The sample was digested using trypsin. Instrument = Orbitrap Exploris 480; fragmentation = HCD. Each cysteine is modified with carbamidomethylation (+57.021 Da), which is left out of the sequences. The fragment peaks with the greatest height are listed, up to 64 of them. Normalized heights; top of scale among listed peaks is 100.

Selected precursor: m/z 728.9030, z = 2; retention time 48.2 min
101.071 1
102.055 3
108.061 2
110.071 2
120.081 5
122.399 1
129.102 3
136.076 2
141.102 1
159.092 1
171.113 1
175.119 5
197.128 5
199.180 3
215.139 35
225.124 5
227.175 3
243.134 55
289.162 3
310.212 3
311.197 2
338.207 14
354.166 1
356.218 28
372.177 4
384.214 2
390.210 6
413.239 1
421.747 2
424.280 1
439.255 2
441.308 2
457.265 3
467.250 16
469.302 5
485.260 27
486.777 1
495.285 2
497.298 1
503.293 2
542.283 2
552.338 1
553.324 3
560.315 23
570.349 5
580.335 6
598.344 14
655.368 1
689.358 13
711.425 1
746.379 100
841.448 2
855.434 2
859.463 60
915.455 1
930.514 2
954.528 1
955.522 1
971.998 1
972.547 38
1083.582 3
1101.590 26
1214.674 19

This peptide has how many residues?
It has 13 residues.

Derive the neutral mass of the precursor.
1455.791 Da, i.e. (m/z − 1.00728) × 2.

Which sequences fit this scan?
EILELIGEGLTNR
Est. probability: 99%

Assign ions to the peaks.
m/z 746.38: y7+
m/z 859.46: y8+
m/z 243.13: b2+
m/z 972.55: y9+
m/z 215.14: a2+
m/z 356.22: b3+
m/z 485.26: b4+
m/z 1101.59: y10+
m/z 560.32: y5+
m/z 1214.67: y11+
m/z 467.25: b4-H2O+
m/z 338.21: b3-H2O+
m/z 598.34: b5+
m/z 689.36: y6+
m/z 580.34: b5-H2O+
m/z 390.21: y3+
m/z 175.12: y1+
m/z 570.35: a5+
m/z 469.30: internal-ILEL
m/z 225.12: b2-H2O+
m/z 102.06: a1+
m/z 199.18: internal-IL-CO
m/z 289.16: y2+
m/z 227.18: internal-IL
m/z 457.27: a4+
m/z 1083.58: y10-H2O+
m/z 503.29: y4+
m/z 841.45: y8-H2O+
m/z 413.24: internal-ELIG
m/z 955.52: y9-NH3+
m/z 711.43: b6+
m/z 486.78: y9++
m/z 171.11: internal-IG